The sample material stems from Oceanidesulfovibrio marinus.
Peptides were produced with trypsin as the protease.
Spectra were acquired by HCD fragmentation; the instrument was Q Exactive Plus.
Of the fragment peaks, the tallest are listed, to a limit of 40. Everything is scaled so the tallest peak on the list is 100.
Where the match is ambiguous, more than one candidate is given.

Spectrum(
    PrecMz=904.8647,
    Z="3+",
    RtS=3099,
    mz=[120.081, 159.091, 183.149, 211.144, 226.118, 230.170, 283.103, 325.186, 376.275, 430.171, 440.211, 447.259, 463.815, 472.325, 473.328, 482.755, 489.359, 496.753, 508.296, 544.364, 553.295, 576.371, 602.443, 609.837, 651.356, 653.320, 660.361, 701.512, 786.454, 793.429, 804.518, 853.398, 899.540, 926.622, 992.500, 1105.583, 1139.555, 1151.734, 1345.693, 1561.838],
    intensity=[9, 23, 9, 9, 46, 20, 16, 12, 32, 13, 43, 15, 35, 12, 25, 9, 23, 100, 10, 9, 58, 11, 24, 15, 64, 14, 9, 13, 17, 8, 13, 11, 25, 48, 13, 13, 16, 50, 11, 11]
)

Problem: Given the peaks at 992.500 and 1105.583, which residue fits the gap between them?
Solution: The separation is 113.083, consistent with leucine or isoleucine (L/I) at residue mass 113.084.

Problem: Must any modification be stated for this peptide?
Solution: Yes: a TMT 6/10/11-plex tag on the N-terminus and a TMT 6/10/11-plex tag on K20.

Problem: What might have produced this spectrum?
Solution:
1. (+229.16)-GHDNPELILTLEPQPQVILK(+229.16) 0.99

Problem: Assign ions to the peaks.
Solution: 226.118 is internal PQ, 230.170 is tag ion, 325.186 is internal PQV, 376.275 is y1, 440.211 is b6²⁺, 463.815 is y6²⁺, 489.359 is y2, 496.753 is b7²⁺, 553.295 is b8²⁺, 576.371 is y8²⁺, 602.443 is y3, 609.837 is b9²⁺, 651.356 is b10-H2O²⁺, 653.320 is b4, 660.361 is b10²⁺, 701.512 is y4, 926.622 is y6, 992.500 is b7, 1105.583 is b8, 1151.734 is y8, 1561.838 is b12